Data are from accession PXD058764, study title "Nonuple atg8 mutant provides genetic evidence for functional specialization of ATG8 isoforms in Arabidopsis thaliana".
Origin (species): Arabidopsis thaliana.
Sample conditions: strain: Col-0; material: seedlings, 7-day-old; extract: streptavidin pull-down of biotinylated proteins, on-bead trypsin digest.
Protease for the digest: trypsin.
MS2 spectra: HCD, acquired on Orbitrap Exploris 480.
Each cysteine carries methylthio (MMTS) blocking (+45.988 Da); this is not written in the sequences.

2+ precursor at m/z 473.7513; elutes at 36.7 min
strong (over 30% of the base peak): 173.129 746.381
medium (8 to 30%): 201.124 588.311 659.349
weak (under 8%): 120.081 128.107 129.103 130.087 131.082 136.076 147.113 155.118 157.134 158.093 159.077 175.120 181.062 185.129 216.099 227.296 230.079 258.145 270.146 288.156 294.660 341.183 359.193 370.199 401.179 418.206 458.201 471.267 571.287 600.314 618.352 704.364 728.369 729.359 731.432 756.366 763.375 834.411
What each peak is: internal SA-CO 131.082, internal AI-CO 157.134, y1-NH3 158.093, internal SA 159.077, a2 173.129, y1 175.120, internal AI 185.129, b2 201.124, b3-H2O 270.146, b3 288.156, y5++ 294.660, b4-H2O 341.183, b4 359.193, y3-NH3 401.179, y3 418.206, y4-NH3 458.201, y5-NH3 571.287, y5 588.311, y6 659.349, y7-H2O 728.369, y7-NH3 729.359, y7 746.381
Candidate: SISAIGNER
Confidence in the match: very high
Calculated monoisotopic mass: 945.4880 Da
Share of listed intensity explained: 85%
Order not shown by the fragments: S1-I2, I5-G6, N7-E8